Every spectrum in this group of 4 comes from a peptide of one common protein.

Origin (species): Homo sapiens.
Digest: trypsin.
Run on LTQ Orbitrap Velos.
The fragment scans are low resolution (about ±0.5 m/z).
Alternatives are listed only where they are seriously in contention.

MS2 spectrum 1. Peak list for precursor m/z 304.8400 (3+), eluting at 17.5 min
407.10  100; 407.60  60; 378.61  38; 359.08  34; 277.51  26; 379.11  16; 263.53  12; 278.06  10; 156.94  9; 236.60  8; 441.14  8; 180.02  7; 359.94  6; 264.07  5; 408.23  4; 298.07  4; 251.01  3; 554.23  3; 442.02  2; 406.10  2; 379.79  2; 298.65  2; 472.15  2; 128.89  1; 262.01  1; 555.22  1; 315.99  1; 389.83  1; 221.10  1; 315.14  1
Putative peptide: VGFHLPSR - confident, 99%
Labelled peaks: 359.08 = y3, 180.02 = y3²⁺, 472.15 = y4, 236.60 = y4²⁺, 378.61 = y6²⁺, 407.10 = y7²⁺, 156.94 = b2, 441.14 = b4, 554.23 = b5, 277.51 = b5²⁺, 359.94 = y3 isotope, 442.02 = b4 isotope, 555.22 = b5 isotope

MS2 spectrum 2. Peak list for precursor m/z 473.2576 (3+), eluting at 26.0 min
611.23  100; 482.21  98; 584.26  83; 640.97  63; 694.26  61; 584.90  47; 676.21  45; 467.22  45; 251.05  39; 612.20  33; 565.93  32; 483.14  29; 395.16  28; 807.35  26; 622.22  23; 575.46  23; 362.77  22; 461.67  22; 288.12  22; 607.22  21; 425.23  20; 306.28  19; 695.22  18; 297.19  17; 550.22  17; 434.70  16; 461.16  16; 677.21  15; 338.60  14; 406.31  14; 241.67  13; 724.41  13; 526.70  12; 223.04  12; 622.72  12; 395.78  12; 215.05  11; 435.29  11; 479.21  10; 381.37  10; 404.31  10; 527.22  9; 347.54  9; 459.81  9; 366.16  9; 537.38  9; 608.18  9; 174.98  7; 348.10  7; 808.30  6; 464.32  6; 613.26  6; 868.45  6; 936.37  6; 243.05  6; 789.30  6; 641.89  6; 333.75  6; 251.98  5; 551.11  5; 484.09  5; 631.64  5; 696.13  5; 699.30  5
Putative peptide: HLDIAGSLEGHLR - confident, 99%
Labelled peaks: 174.98 = y1, 288.12 = y2, 425.23 = y3, 482.21 = y4, 241.67 = y4²⁺, 611.23 = y5, 306.28 = y5²⁺, 724.41 = y6, 362.77 = y6²⁺, 406.31 = y7²⁺, 868.45 = y8, 434.70 = y8²⁺, 526.70 = y10²⁺, 584.26 = y11²⁺, 640.97 = y12²⁺, 251.05 = b2, 366.16 = b3, 479.21 = b4, 550.22 = b5, 607.22 = b6, 694.26 = b7, 347.54 = b7²⁺, 807.35 = b8, 404.31 = b8²⁺, 936.37 = b9, 565.93 = b11²⁺, 622.22 = b12²⁺, 338.60 = b7-H2O²⁺, 789.30 = b8-H2O, 395.16 = b8-H2O²⁺, 459.81 = b9-H2O²⁺, 223.04 = a2, 461.16 = b4-H2O or y9-H2O²⁺, 467.22 = parent-H2O³⁺, 483.14 = y4 isotope, 551.11 = b5 isotope, 608.18 = b6 isotope, 612.20 = y5 isotope, 695.22 = b7 isotope, 808.30 = b8 isotope

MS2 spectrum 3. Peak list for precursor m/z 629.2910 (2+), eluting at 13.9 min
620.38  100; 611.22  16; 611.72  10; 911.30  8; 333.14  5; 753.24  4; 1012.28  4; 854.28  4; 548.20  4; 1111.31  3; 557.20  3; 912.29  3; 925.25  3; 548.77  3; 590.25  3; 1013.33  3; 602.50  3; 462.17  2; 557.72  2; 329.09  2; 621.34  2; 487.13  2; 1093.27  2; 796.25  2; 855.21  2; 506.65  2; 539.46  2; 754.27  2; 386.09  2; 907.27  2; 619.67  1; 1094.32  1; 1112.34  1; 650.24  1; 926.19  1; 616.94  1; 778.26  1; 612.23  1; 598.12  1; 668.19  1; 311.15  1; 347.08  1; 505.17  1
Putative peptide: SGTTGTYQEWK - confident, 99%
Labelled peaks: 333.14 = y2, 462.17 = y3, 590.25 = y4, 753.24 = y5, 854.28 = y6, 911.30 = y7, 1012.28 = y8, 557.20 = y9²⁺, 668.19 = b7, 796.25 = b8, 925.25 = b9, 1111.31 = b10, 548.20 = y9-H2O²⁺, 329.09 = b4-H2O, 487.13 = b6-H2O, 620.38 = parent-H2O²⁺, 754.27 = y5 isotope, 855.21 = y6 isotope, 912.29 = y7 isotope, 926.19 = b9 isotope, 1013.33 = y8 isotope, 1112.34 = b10 isotope

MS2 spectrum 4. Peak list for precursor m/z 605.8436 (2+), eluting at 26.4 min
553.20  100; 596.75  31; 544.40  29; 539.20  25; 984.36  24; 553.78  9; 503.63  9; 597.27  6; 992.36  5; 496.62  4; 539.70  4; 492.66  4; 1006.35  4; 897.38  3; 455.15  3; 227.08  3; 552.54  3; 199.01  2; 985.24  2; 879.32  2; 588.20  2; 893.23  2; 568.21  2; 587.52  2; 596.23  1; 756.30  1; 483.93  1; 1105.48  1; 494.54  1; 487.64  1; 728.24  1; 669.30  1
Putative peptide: LLSGGNTLHLVS - confident, 99%
Labelled peaks: 455.15 = y4, 568.21 = y5, 897.38 = y9, 984.36 = y10, 492.66 = y10²⁺, 227.08 = b2, 756.30 = b8, 1006.35 = b10, 503.63 = b10²⁺, 1105.48 = b11, 553.20 = b11²⁺, 879.32 = y9-H2O, 544.40 = b11-H2O²⁺, 199.01 = a2, 596.75 = parent-H2O²⁺, 985.24 = y10 isotope

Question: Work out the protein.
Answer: Apolipoprotein B-100 (APOB, P04114).